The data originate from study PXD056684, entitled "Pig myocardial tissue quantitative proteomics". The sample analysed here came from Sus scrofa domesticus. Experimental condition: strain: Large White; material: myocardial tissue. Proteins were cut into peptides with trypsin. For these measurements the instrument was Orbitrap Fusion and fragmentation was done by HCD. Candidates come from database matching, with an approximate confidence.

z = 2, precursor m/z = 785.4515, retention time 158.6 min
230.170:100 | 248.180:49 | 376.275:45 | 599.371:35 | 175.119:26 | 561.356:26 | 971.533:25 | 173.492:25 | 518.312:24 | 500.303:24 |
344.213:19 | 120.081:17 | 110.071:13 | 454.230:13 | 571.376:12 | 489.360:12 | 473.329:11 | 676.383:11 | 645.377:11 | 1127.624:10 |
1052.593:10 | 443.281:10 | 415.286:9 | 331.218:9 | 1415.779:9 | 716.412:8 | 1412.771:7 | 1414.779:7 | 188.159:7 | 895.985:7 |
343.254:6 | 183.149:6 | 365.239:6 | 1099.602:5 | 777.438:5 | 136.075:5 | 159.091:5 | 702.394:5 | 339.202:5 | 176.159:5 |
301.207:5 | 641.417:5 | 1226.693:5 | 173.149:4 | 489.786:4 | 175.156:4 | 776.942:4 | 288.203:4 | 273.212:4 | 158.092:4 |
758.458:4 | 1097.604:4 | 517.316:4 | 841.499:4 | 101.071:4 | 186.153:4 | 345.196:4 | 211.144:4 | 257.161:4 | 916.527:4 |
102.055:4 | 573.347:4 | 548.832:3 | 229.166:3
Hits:
  [TMT6plex]-NVGVPLQDLMVR (99%)
PTMs: a TMT 6/10/11-plex tag on the N-terminus | Molecular formula: C66[13C]4H121N18[15N]O19S | Explained intensity: 47% | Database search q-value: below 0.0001 | Residues the ladder does not order: P5-D8, L9-V11
Fragment annotation:
230.170:100 whole tag | 248.180:49 n/a | 376.275:45 n/a | 599.371:35 b4+ | 175.119:26 y1+ | 561.356:26 n/a | 971.533:25 y8+ | 173.492:25 n/a | 518.312:24 y4+ | 500.303:24 b3+ |
344.213:19 b1+ | 120.081:17 n/a | 110.071:13 n/a | 454.230:13 int(PLQD) | 571.376:12 a4+ | 489.360:12 n/a | 473.329:11 n/a | 676.383:11 n/a | 645.377:11 n/a | 1127.624:10 y10+ |
1052.593:10 b8+ | 443.281:10 b2+ | 415.286:9 a2+ | 331.218:9 n/a | 1415.779:9 n/a | 716.412:8 n/a | 1412.771:7 n/a | 1414.779:7 n/a | 188.159:7 n/a | 895.985:7 n/a |
343.254:6 n/a | 183.149:6 n/a | 365.239:6 n/a | 1099.602:5 n/a | 777.438:5 p-NH3++ isotope | 136.075:5 n/a | 159.091:5 n/a | 702.394:5 n/a | 339.202:5 int(PLQ) | 176.159:5 n/a |
301.207:5 n/a | 641.417:5 n/a | 1226.693:5 y11+ | 173.149:4 n/a | 489.786:4 n/a | 175.156:4 n/a | 776.942:4 p-NH3++ | 288.203:4 n/a | 273.212:4 n/a | 158.092:4 y1-NH3+ |
758.458:4 n/a | 1097.604:4 n/a | 517.316:4 n/a | 841.499:4 n/a | 101.071:4 immonium Q | 186.153:4 n/a | 345.196:4 n/a | 211.144:4 n/a | 257.161:4 y2-NH3+ | 916.527:4 n/a |
102.055:4 n/a | 573.347:4 n/a | 548.832:3 n/a | 229.166:3 n/a